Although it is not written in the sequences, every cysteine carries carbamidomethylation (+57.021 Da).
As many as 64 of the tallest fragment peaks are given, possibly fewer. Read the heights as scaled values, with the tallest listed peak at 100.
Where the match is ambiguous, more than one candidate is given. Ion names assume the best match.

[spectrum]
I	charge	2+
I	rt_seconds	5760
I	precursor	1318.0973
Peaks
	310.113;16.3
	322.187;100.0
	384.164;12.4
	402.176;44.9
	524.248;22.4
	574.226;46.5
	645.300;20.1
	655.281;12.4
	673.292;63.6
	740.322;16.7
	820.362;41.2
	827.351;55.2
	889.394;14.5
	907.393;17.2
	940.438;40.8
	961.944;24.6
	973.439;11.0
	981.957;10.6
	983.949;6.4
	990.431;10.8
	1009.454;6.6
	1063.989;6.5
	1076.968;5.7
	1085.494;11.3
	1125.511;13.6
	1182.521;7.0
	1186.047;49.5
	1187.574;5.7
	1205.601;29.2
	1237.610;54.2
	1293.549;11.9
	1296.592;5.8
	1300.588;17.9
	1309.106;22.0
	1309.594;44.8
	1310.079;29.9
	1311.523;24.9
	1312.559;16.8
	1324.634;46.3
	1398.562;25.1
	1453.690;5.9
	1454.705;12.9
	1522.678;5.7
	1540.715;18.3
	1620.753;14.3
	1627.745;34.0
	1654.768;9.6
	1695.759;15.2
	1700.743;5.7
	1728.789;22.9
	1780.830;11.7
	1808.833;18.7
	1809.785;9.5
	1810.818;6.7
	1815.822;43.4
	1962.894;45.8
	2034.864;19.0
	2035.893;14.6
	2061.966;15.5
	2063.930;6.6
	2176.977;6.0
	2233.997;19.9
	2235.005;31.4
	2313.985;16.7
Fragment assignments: 310.113 -> internal HGD; 322.187 -> y2; 384.164 -> b3-H2O; 402.176 -> b3; 524.248 -> y4; 574.226 -> b5; 645.300 -> a6; 655.281 -> b6-H2O; 673.292 -> b6; 740.322 -> y6; 820.362 -> b7; 827.351 -> y7; 889.394 -> b8-H2O; 907.393 -> b8; 940.438 -> y8; 973.439 -> y18-NH3(2+); 981.957 -> y18(2+); 990.431 -> b9-H2O; 1182.521 -> b11; 1186.047 -> y22(2+); 1237.610 -> y11; 1293.549 -> b12-H2O; 1309.106 -> precursor-H2O(2+); 1309.594 -> precursor-NH3(2+); 1324.634 -> y12; 1398.562 -> b13; 1453.690 -> y13; 1522.678 -> y14-H2O; 1540.715 -> y14; 1627.745 -> y15; 1695.759 -> b16; 1728.789 -> y16; 1780.830 -> a17; 1808.833 -> b17; 1815.822 -> y17; 1962.894 -> y18; 2061.966 -> y19; 2176.977 -> y20; 2233.997 -> y21; 2235.005 -> y21 isotope; 2313.985 -> b22
Putative peptide: TYHGDVFSTSSESPSIISSESDFR
Match confidence: near certain
PTMs: none
Matched intensity: 79%
Cleavages seen: 17 of 23
Protein: Tyrosine-protein phosphatase non-receptor type 13 (PTPN13, Q12923)
Position in protein: 406-429
Species: Homo sapiens
Neutral mass: 2634.180 Da
Order not shown by the fragments: T1-Y2, P14-I16, S19-E20, S21-D22, F23-R24

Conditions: Organism: Homo sapiens. Experimental condition: strain: LoVo. Digestion protease: trypsin. Fragmentation was done with HCD.